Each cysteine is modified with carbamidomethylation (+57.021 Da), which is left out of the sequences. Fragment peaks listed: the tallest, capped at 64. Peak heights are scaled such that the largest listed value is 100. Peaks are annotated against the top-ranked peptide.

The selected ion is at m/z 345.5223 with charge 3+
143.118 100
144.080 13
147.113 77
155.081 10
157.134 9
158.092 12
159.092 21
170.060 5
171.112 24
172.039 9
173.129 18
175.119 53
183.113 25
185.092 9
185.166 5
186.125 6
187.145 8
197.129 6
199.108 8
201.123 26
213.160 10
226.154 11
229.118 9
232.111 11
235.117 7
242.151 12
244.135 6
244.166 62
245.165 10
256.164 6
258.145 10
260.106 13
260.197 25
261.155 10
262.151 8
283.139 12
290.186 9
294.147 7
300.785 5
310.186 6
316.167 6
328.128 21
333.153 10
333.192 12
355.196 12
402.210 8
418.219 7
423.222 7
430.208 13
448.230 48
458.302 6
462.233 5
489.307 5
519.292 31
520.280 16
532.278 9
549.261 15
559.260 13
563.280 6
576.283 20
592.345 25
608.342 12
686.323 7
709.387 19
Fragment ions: y1 (147.113), a2 (201.123), b2 (229.118), y2-H2O (258.145), y6++ (355.196), y3 (423.222), y5 (608.342), y6 (709.387)
Best candidate: LDPTGKFEK
Certainty: near certain, 99%
Modifications: none
Formula: C47H75N11O15
Mass error: +0.6 ppm
Bonds covered: 5 of 8
Source protein: 2,4-dienoyl-CoA reductase [(3E)-enoyl-CoA-producing], mitochondrial (Decr1, Q64591)
Stretches of unproven order: L1-D2, G5-K6, F7-E8

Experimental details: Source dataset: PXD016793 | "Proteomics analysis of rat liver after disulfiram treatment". Material from Rattus norvegicus was analysed. The sample: strain: Sprague-Dawley; material: liver; treatment: none (standard diet alone); dose: 0 mg/kg body weight; medium: standard diet; time: 12 weeks. The protease here was trypsin. Instrument and fragmentation method: Q Exactive, HCD.